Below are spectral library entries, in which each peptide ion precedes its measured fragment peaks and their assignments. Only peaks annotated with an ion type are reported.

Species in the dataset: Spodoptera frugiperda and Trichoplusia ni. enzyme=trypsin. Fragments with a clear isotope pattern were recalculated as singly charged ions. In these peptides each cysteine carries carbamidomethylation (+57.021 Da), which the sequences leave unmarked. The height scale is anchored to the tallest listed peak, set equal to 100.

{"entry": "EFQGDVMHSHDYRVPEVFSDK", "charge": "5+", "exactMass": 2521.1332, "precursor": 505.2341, "peak_list": [[120.081, 100, "immonium F"], [129.102, 22, "y1-H2O"], [130.086, 11, "y1-NH3"], [147.113, 27, "y1"], [249.124, 33, "a2"], [262.139, 8, "y2"], [349.172, 31, "y3"], [496.242, 28, "y4"], [526.924, 12, "y13+++"], [616.294, 39, "y15+++"], [677.834, 26, "y11++"], [687.661, 8, "y17+++"], [706.663, 7, "y18+++"], [746.372, 10, "y12++"], [1239.644, 84, "y10"], [1578.759, 75, "y13"], [1697.800, 15, "y14-H2O"], [1715.818, 56, "y14"], [2229.017, 68, "y19-NH3"]]}
How sure: 99%

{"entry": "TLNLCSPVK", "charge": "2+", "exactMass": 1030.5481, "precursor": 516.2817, "peak_list": [[129.102, 1, "y1-H2O"], [130.086, 1, "y1-NH3"], [147.113, 4, "y1"], [187.144, 79, "a2"], [197.130, 2, "b2-H2O"], [200.140, 4, "int. LN-CO"], [215.139, 15, "b2"], [228.134, 3, "int. LN"], [284.162, 1, "int. SPV"], [329.183, 5, "b3"], [343.234, 13, "y3"], [388.164, 1, "int. NLC"], [430.266, 11, "y4"], [442.265, 1, "b4"], [444.193, 1, "int. CSPV"], [507.280, 1, "prec-H2O++"], [590.297, 19, "y5"], [671.316, 1, "b6-H2O"], [703.382, 19, "y6"], [800.398, 12, "y7-NH3"], [817.424, 100, "y7"], [913.487, 3, "y8-NH3"], [930.513, 3, "y8"]]}
How sure: 99%

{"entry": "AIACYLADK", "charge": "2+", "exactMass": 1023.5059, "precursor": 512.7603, "peak_list": [[129.103, 3, "y1-H2O"], [130.087, 2, "y1-NH3"], [136.076, 5, "immonium Y"], [147.113, 5, "y1"], [157.134, 68, "a2"], [185.129, 24, "b2"], [204.080, 2, "int. AC-CO"], [232.075, 8, "int. AC"], [256.167, 3, "b3"], [262.140, 5, "y2"], [324.101, 3, "int. CY"], [333.177, 13, "y3"], [385.180, 3, "y6++"], [395.139, 15, "int. ACY"], [420.702, 1, "y7++"], [437.184, 4, "int. CYL"], [446.262, 11, "y4"], [463.219, 2, "int. YLAD"], [508.225, 6, "int. IACY"], [579.261, 4, "b5"], [609.326, 20, "y5"], [769.355, 24, "y6"], [840.393, 100, "y7"], [953.486, 2, "y8"]]}
How sure: 99%